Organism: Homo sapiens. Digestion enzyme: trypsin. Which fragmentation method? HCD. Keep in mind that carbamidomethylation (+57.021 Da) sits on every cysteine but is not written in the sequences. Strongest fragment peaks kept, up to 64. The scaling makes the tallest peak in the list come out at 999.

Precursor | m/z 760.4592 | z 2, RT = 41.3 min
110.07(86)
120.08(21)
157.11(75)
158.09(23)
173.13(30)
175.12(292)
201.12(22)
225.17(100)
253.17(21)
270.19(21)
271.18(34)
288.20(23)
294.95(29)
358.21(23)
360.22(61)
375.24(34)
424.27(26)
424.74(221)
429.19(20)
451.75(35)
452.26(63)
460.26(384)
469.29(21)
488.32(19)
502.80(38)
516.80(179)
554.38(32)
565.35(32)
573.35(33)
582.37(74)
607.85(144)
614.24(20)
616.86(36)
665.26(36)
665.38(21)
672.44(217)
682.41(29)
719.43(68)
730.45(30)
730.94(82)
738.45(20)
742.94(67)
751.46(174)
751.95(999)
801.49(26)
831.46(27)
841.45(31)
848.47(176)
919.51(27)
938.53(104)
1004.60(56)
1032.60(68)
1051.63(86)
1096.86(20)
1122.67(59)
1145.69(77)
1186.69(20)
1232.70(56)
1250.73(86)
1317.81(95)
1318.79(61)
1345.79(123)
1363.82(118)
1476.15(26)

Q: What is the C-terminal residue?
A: Arginine, written R.

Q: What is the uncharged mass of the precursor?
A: The value is 1518.904 Da, the product of (m/z − 1.00728) and 2.

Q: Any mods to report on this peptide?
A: The answer is no.

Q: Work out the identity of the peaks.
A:
175.12 → y1 +R
288.20 → y2 +I
375.24 → y3 +S
488.32 → y4 +L
672.44 → y6 +AI
801.49 → y7 +E
938.53 → y8 +H
1051.63 → y9 +L
1122.67 → y10 +A
1250.73 → y11 +Q
1363.82 → y12 +L
682.41 → y12^2
270.19 → b2 +RL
469.29 → b4 +QA
582.37 → b5 +L
719.43 → b6 +H
360.22 → b6^2
848.47 → b7 +E
424.74 → b7^2
919.51 → b8 +A
460.26 → b8^2
1032.60 → b9 +I
516.80 → b9^2
1145.69 → b10 +L
573.35 → b10^2
1232.70 → b11 +S
616.86 → b11^2
1345.79 → b12 +I
157.11 → y1-H2O
158.09 → y1-NH3
271.18 → y2-NH3
358.21 → y3-NH3
253.17 → b2-NH3
452.26 → b4-NH3
565.35 → b5-NH3
831.46 → b7-NH3
451.75 → b8-NH3^2
607.85 → b11-H2O^2
554.38 → a5
1004.60 → a9
1317.81 → a12
751.46 → parent-H2O^2
751.95 → parent-NH3^2
173.13 → internal LS-CO
201.12 → internal LS
110.07 → imm. H

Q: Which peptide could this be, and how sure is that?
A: RLQALHEAILSIR [0.99]

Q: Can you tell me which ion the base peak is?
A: The signal at m/z 751.95 is annotated parent-NH3^2: the whole peptide after loss of ammonia.

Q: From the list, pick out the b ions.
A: b2, b4, b5, b6, b7, b8, b9, b10, b11 and b12.